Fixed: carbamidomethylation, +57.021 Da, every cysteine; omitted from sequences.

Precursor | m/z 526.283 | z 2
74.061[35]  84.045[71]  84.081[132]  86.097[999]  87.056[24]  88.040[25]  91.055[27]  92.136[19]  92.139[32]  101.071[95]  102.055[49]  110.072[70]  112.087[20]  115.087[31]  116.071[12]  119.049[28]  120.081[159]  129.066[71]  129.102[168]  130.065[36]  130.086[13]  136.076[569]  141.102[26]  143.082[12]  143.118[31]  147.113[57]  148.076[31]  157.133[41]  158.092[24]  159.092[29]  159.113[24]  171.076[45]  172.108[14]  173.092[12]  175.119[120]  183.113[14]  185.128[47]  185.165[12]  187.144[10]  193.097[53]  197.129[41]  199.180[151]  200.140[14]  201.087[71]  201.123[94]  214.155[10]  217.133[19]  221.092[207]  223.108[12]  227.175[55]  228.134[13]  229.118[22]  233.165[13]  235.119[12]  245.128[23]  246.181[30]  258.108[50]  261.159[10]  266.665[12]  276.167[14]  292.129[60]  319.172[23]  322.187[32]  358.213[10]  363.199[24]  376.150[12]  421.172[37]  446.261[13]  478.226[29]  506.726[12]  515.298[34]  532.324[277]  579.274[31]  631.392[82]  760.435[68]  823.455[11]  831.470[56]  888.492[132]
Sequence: YGAEVPFLR
Estimated confidence: 0.99
Modifications: none; Chemical formula: C50H74N12O13; Theoretical neutral mass: 1050.5498 Da; Intensity explained: 70%; Bonds covered: 6 of 8; Order not shown by the fragments: P6-L8
Peaks accounted for: imm(L/I) 86.097; imm(Y) 136.076; y4 532.324; b2 221.092; imm(F) 120.081; y8 888.492; y1 175.119; int(GA-28) 101.071; int(EV-28) 201.123; y5 631.392; imm(E-18) 84.045; int(AE) 201.087; int(GA) 129.066; y6 760.435; b3 292.129; y7 831.470; a2 193.097; int(GAE) 258.108; imm(E) 102.055; int(VP) 197.129; b4 421.172; y4-17 515.298; y1-17 158.092; int(PF) 245.128; int(EV) 229.118; imm(R-17) 112.087; int(PF-28) 217.133; int(FL-28) 233.165; int(AE-28) 173.092; y4^2+ 266.665; int(FL) 261.159; int(PFL) 358.213

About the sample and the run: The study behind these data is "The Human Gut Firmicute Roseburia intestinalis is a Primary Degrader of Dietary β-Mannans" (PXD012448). The material is from Roseburia intestinalis L1-82. Sample details: strain: L1-82; genome: PRJNA30005; medium: YCFA with 0.5% acetylated galactoglucomannan; time: mid-exponential phase. The proteins underwent trypsin digestion. Instrument used: Q Exactive. Fragmentation used: HCD.